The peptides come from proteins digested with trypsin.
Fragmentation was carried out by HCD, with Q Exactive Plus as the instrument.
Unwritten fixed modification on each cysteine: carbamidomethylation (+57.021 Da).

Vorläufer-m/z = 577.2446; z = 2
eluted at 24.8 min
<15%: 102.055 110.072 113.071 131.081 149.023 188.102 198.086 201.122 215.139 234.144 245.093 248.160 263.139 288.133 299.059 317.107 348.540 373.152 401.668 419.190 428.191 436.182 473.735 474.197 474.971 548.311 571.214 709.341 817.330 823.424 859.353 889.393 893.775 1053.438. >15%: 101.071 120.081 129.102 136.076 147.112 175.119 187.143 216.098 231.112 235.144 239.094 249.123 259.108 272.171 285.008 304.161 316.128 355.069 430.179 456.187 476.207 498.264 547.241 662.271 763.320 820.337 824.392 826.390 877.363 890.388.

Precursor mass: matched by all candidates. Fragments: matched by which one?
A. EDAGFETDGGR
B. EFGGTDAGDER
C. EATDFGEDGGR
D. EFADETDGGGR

Best fit: B
Ion types: b and y; matched: 1 for A, 9 for B, 1 for C and 3 for D.

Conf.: fairly confident
Fragment matches: 877.363 [y9], 249.123 [a2], 304.161 [y2], 547.241 [y5], 662.271 [y6], 476.207 [y4], 120.081 [Imm-F], 259.108 [b2-H2O], 175.119 [y1], 316.128 [b3-H2O], 763.320 [y7], 430.179 [y9-H2O++], 820.337 [y8], 216.098 [internal-GGT], 102.055 [a1], 474.197 [b5-H2O], 419.190 [y3], 401.668 [y8-H2O++], 198.086 [internal-GGT-H2O], 373.152 [b4-H2O], 859.353 [y9-H2O]